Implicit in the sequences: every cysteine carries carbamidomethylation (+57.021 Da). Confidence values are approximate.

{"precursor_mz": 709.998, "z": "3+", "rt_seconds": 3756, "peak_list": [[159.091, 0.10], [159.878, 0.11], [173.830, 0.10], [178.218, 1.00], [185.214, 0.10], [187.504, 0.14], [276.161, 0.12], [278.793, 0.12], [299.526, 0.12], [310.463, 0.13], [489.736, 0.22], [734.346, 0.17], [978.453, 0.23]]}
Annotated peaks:
978.45: y9
489.74: y9²⁺
734.35: y7
Hits:
  NK[GG]YICVEEPFDGTNTAR (prob. 0.60)
  something else (prob. 0.40)
Measured neutral mass: 2126.972 Da

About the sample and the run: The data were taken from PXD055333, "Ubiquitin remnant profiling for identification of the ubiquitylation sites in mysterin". Derived from Homo sapiens. Conditions of this sample: strain: HEK293T; material: cells; genotype: mysterin RING finger and ATPase mutant (H4014N/K2426A/K2775A) overexpression; extract: K-ε-GG ubiquitin remnant peptide enrichment. Digestion of the proteins employed trypsin. The measurements used Orbitrap Fusion Lumos as the mass spectrometer and HCD for fragmentation.